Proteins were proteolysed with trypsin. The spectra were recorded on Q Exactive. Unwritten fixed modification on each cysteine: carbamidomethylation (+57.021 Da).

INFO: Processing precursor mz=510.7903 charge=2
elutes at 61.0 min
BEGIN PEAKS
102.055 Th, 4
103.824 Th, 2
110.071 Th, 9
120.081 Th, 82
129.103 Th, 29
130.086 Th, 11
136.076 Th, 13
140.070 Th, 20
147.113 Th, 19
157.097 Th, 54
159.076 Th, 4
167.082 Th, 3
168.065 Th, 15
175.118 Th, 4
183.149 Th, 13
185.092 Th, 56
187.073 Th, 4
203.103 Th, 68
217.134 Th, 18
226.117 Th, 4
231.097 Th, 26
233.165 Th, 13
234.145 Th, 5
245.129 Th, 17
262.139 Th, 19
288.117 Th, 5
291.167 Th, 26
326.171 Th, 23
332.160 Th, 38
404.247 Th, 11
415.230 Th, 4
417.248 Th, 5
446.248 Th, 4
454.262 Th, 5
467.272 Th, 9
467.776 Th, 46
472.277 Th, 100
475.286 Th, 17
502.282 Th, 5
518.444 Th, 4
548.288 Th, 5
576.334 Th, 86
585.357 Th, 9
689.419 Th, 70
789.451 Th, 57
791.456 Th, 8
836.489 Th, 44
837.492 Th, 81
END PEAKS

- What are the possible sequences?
  1) SPFITALGSK (prob. 99%)

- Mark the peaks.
  120.081 immonium F | 129.103 y1-H2O | 130.086 y1-NH3 | 147.113 y1 | 157.097 a2 | 167.082 b2-H2O | 185.092 b2 | 217.134 PF-CO internal | 234.145 y2 | 245.129 PF internal | 291.167 y3 | 332.160 b3 | 404.247 y4 | 467.272 y9(2+) | 475.286 y5 | 576.334 y6 | 689.419 y7 | 836.489 y8
Probably co-isolated: TEGFLPIDK, 2+, precursor 510.27. Ions: 231.097 b2 | 262.139 y2 | 288.117 b3 | 472.277 y4 | 585.357 y5 | 789.451 y7